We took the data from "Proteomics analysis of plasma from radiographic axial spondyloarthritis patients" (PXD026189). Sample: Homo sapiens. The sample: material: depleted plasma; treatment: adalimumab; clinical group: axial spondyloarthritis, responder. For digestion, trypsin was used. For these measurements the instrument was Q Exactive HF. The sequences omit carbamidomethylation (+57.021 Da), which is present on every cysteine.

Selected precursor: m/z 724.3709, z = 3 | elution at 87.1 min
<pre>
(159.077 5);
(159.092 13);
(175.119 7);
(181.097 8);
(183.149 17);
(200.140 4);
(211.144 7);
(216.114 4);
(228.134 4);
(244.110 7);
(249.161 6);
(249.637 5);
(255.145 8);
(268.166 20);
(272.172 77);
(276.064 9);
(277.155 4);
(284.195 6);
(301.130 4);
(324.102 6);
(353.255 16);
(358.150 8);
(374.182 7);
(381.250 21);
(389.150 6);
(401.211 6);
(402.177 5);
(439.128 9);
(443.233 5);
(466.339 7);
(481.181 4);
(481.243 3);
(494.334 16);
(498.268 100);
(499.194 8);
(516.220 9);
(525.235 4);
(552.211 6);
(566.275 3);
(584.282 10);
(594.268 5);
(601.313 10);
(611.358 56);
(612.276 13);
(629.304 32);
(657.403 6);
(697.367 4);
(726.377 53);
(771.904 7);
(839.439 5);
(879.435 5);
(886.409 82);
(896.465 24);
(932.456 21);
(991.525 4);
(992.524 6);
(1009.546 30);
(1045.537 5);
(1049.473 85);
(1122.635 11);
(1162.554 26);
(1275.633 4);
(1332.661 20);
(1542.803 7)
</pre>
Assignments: 175.12 y1+ +R, 272.17 y2+ +P, 401.21 y3+ +E, 498.27 y4+ +P, 249.64 y4++, 726.38 y6+ +DL, 886.41 y7+ +C, 1049.47 y8+ +Y, 525.24 y8++, 1162.55 y9+ +L, 1275.63 y10+ +L, 1332.66 y11+ +G, 1542.80 y13+ +PI, 771.90 y13++, 159.08 b2+ +SA, 402.18 b4+ +GW, 516.22 b5+ +N, 629.30 b6+ +I, 839.44 b8+ +PI, 896.47 b9+ +G, 1009.55 b10+ +L, 1122.64 b11+ +L, 255.15 y2-NH3+, 481.24 y4-NH3+, 499.19 b5-NH3+, 612.28 b6-NH3+, 879.44 b9-NH3+, 992.52 b10-NH3+, 374.18 a4+, 601.31 a6+, 183.15 int IP-CO, 200.14 int NI-CO, 211.14 int IP, 216.11 int GW-CO, 228.13 int NI, 244.11 int GW, 249.16 int LY-CO, 268.17 int PIG, 276.06 int CD, 277.16 int LY, 284.20 int IGL, 301.13 int WN, 324.10 int YC, 358.15 int GWN, 381.25 int IPIG, 389.15 int CDL, 439.13 int YCD, 494.33 int PIGLL, 552.21 int LYCD, 159.09 immonium W
Proposed sequence: SAGWNIPIGLLYCDLPEPR
Probability: 0.99
Other possibilities: none close
Mods: only the fixed ones
Error: +1.3 ppm
Intensity explained: 85%
Protein match: Serotransferrin (TF, P02787)
Protein positions: 144-162
Species: Homo sapiens
Precursor neutral mass: 2170.091 Da